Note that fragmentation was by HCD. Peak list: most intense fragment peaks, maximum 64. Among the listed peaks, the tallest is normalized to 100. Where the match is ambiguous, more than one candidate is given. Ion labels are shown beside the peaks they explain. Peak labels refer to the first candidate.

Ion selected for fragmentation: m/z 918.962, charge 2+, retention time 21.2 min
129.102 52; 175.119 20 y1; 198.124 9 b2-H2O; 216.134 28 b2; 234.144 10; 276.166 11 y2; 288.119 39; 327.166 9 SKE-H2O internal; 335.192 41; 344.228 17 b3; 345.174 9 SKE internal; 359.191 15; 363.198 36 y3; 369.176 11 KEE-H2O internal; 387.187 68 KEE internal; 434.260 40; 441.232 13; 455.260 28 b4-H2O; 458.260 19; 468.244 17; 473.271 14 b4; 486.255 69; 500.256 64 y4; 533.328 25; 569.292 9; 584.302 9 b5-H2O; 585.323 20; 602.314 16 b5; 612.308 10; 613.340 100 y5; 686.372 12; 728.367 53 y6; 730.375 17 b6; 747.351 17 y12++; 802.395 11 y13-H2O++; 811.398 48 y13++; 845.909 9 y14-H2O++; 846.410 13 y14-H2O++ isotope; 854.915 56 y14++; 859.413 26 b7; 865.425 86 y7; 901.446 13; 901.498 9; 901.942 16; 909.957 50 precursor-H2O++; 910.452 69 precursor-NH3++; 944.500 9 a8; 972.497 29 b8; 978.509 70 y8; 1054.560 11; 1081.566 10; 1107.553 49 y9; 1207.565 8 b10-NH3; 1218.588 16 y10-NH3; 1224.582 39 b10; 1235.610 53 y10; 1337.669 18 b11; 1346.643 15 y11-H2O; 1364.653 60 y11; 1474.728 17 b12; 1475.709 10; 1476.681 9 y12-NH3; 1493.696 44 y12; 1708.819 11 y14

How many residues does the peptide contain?
Peptide length = 15 residues.

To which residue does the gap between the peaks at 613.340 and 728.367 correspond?
Gap of 115.027 observed, consistent with residue mass 115.027 for aspartate (D).

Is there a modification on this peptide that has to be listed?
None to report.

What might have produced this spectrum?
KSKEEQELHDIHSTR - firm

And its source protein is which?
Neuronal membrane glycoprotein M6-a (GPM6A, P51674), residues 255 to 269.